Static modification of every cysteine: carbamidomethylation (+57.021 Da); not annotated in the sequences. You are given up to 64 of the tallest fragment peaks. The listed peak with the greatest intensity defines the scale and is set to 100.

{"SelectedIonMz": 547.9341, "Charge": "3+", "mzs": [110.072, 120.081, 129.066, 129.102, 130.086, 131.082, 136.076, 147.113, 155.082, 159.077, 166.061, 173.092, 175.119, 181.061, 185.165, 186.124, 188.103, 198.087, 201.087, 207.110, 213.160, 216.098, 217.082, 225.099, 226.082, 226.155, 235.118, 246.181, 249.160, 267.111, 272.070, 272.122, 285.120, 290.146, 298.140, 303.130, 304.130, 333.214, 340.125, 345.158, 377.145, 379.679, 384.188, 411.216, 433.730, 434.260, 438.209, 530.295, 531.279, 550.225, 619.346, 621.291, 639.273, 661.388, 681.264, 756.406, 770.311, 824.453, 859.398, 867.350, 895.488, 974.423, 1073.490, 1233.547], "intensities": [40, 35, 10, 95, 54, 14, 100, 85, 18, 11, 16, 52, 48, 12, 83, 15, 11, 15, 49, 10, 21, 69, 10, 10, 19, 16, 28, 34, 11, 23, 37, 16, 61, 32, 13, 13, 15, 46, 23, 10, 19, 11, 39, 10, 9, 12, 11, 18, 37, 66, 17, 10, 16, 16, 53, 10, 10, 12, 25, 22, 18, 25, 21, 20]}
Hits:
#1 QNNVIVDTHDDMLK, probability 90%
Modified residues: none
Bond coverage: 6 of 13
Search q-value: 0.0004
Neutral mass: 1640.780 Da
Fragment annotation: 110.072: imm(H) | 129.102: y1-H2O | 130.086: y1-NH3 | 147.113: y1 | 225.099: b2-H2O | 226.082: b2-NH3 | 340.125: b3-NH3 | 379.679: y6^2 | 438.209: b4-H2O | 621.291: y5 | 859.398: y7 | 974.423: y8 | 1073.490: y9 | 1233.547: b11-H2O

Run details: The study covers Spodoptera frugiperda and Trichoplusia ni. Protein cleavage by trypsin. Multiply charged fragments may be listed at their singly charged m/z, since the data were charge-deconvoluted.